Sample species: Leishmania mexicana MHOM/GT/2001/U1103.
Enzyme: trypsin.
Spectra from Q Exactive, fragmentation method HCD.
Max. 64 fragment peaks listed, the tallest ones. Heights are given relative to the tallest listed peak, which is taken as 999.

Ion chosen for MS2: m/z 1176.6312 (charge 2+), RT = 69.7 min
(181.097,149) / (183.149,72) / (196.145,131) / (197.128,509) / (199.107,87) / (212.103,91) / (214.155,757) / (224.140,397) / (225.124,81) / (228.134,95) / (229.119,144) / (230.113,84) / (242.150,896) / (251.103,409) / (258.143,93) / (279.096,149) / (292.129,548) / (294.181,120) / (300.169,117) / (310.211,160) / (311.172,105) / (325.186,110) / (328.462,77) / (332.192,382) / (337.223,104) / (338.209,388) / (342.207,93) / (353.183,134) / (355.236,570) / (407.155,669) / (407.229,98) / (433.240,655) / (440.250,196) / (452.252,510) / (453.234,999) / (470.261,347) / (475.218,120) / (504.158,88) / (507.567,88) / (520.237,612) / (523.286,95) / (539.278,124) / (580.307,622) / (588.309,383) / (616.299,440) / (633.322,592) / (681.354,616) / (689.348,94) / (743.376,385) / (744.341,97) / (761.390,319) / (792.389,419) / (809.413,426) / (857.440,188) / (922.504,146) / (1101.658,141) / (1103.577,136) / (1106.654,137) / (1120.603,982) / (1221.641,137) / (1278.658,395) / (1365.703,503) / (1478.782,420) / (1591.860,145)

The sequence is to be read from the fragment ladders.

The precursor's neutral mass is 2351.248 Da, given m/z 1176.6312 and charge 2+.

In the y series, reading runs from the C-terminus and begins at water plus a proton (19.018):
y ion 332.192: +313.174 = an open gap
y ion 433.240: +101.048 = T
y ion 580.307: +147.067 = F
y ion 681.354: +101.047 = T
y ion 809.413: +128.059 = Q
y ion 922.504: +113.091 = L/I
y ion 1120.603: +198.099 = maybe P + T; order not shown
y ion 1221.641: +101.038 = T
y ion 1278.658: +57.017 = G
y ion 1365.703: +87.045 = S
y ion 1478.782: +113.079 = L/I
y ion 1591.860: +113.078 = L/I
Interval from the last y ion to the full peptide (MH+): 760.40 = an open gap

b fragments, read from the N-terminus, starting with one proton (1.007):
b2 242.150: +241.143 = maybe L/I + Q; order not shown
b3 355.236: +113.086 = L/I
b4 470.261: +115.025 = D
b5 633.322: +163.061 = Y
b6 761.390: +128.068 = Q

Putting the steps together: [gap 241.143]LDYQLLSGT[gap 198.099]LQTFT[gap 313.174]. This is not a full sequence. Read L as L or I.

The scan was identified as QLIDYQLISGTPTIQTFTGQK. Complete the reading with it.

- QL: calculated 241.143, observed 241.143
- PT: calculated 198.100, observed 198.099
- GQK: calculated 313.175, observed 313.174
Calculated mass 2351.237 Da; observed 2351.248 Da.

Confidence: confident, 99%
Explained peaks: 332.192 = y3+ | 433.240 = y4+ | 580.307 = y5+ | 681.354 = y6+ | 809.413 = y7+ | 922.504 = y8+ | 1120.603 = y10+ | 1221.641 = y11+ | 1278.658 = y12+ | 1365.703 = y13+ | 1478.782 = y14+ | 1591.860 = y15+ | 242.150 = b2+ | 355.236 = b3+ | 470.261 = b4+ | 633.322 = b5+ | 761.390 = b6+ | 258.143 = y2-NH3+ | 792.389 = y7-NH3+ | 1103.577 = y10-NH3+ | 224.140 = b2-H2O+ | 225.124 = b2-NH3+ | 337.223 = b3-H2O+ | 338.209 = b3-NH3+ | 452.252 = b4-H2O+ | 453.234 = b4-NH3+ | 616.299 = b5-NH3+ | 743.376 = b6-H2O+ | 857.440 = b7-NH3+ | 214.155 = a2+ | 181.097 = internal TP-H2O | 199.107 = internal TP | 212.103 = internal QT-H2O | 229.119 = internal ID | 230.113 = internal QT | 251.103 = internal DY-CO | 279.096 = internal DY | 292.129 = internal YQ | 407.155 = internal DYQ | 440.250 = internal PTIQ | 520.237 = internal IDYQ